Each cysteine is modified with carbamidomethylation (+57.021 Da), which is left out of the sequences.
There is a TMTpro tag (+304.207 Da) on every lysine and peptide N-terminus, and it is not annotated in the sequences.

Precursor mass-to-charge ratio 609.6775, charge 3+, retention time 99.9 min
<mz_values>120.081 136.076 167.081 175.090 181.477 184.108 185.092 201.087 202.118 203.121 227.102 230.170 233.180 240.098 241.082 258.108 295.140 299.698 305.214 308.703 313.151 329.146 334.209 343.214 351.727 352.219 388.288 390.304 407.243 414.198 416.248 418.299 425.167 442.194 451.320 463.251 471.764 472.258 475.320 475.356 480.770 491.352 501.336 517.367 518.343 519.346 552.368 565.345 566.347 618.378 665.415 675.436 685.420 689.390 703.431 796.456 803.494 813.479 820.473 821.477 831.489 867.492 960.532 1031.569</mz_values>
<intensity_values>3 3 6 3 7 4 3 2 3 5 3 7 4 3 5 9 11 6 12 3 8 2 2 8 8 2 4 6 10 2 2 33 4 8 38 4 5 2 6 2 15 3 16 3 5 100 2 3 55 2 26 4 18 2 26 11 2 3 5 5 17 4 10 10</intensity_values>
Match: LTPSQEAMVDK
Match confidence: almost certain
Other contenders: -
Calculated monoisotopic mass: 1826.0105 Da | Precursor error: +0.1 ppm | Share of listed intensity explained: 74% | Bonds covered: 9 of 10 | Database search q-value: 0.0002 | Observed mass: 1826.011 Da | Residues the ladder does not order: P3-S4
Labelled peaks: internal-PS-18 = 167.081 | internal-PS = 185.092 | internal-EA = 201.087 | internal-QE-18 = 240.098 | internal-QE = 258.108 | internal-PSQ-18 = 295.140 | whole tag = 305.214 | internal-PSQ = 313.151 | internal-QEA = 329.146 | a1 = 390.304 | internal-TPSQ = 414.198 | b1 = 418.299 | internal-PSQE = 442.194 | y1 = 451.320 | a2 = 491.352 | b2-18 = 501.336 | b2 = 519.346 | y2 = 566.347 | y3 = 665.415 | a4 = 675.436 | b4-18 = 685.420 | b4 = 703.431 | y4 = 796.456 | a5 = 803.494 | b5-18 = 813.479 | b5 = 831.489 | y5 = 867.492 | b6 = 960.532 | b7 = 1031.569

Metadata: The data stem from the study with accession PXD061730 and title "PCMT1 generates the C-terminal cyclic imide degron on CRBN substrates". The study's record names Homo sapiens and Mus musculus. Conditions of this sample: run type: fraction series; material: hippocampus; tmt channels: wild type and Crbn knockout mice (4 each); fraction: 4. The protease used was trypsin. The fragmentation method was HCD, and the measurements were made on Orbitrap Eclipse.